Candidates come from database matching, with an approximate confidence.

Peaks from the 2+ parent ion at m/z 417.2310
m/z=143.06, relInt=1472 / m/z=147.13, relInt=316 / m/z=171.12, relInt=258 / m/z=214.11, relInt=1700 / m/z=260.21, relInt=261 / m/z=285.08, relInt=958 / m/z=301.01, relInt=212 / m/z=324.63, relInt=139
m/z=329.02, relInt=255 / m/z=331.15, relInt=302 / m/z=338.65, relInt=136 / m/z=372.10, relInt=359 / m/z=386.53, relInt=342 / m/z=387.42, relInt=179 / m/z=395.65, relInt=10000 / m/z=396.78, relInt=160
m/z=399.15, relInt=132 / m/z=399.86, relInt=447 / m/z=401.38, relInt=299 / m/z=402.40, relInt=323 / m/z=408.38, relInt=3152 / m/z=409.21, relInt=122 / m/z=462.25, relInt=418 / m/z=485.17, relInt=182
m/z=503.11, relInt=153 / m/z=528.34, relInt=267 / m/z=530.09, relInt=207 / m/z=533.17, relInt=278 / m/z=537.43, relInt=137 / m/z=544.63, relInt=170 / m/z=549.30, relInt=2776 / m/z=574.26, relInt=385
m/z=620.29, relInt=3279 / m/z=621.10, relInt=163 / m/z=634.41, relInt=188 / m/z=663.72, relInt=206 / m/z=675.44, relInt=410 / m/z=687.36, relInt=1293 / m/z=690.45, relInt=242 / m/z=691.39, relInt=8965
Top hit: [Carbamyl]-VAASMALK
How sure: very likely, 85%
Formula: C35H64N10O11S | Monoisotopic mass: 832.4477 Da | Error: -0.3 ppm | Cleavages seen: 7 of 7 | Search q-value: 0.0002 | From protein: Elongation factor G (fusA, P80868) | Protein positions: 582-589 | Order taken from the database: none
Peaks accounted for:
  691.39 y7
  620.29 y6
  408.38 parent-H2O 2+
  549.30 y5
  214.11 b2
  143.06 b1
  687.36 b7
  285.08 b3
  462.25 y4
  574.26 b6
  372.10 b4
  147.13 y1
  331.15 y3
  260.21 y2
  485.17 b5-H2O
  621.10 y6 isotope

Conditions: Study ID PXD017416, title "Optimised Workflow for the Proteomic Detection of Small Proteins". The biological source of the sample is Bacillus subtilis subsp. subtilis str. 168. Sample conditions: strain: 168 trp+; material: cells; extract: Lys-C digest; method: LTQ Orbitrap Elite, CID. MS2 fragmentation method: CID. Fragment m/z values are accurate only to about 0.5.